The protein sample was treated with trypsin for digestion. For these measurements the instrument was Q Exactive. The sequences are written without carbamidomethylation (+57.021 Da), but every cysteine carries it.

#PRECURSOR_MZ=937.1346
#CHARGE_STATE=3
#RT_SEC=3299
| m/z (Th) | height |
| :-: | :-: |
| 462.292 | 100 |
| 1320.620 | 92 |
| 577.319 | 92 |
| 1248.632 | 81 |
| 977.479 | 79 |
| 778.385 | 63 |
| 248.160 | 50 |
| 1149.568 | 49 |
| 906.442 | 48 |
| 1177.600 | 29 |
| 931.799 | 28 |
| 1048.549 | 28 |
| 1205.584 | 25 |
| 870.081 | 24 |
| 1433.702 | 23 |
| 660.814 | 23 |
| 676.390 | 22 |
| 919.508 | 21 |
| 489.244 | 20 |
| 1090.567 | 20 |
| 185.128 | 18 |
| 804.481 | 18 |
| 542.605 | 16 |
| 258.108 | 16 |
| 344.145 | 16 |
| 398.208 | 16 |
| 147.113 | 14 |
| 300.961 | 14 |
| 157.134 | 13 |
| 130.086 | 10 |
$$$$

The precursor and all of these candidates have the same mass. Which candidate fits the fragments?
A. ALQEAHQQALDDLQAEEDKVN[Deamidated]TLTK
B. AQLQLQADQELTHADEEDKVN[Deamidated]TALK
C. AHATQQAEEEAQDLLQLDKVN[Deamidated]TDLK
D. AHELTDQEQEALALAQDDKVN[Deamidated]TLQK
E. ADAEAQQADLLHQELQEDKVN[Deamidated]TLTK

A: ALQEAHQQALDDLQAEEDKVN[Deamidated]TLTK. The b and y ion matches total 20 for A, 1 for B, 1 for C, 1 for D and 9 for E.

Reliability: near certain
Peak annotations: {"462.292": "y4", "1320.620": "b12", "577.319": "y5", "1248.632": "y11", "977.479": "b9", "778.385": "b7", "248.160": "y2", "906.442": "b8", "1177.600": "y10", "1048.549": "y9", "1205.584": "b11", "1433.702": "b13", "660.814": "b12++", "676.390": "y6", "919.508": "y8", "489.244": "b9++", "1090.567": "b10", "185.128": "b2", "804.481": "y7", "258.108": "QE internal", "344.145": "LDD internal", "147.113": "y1", "157.134": "a2", "130.086": "y1-NH3"}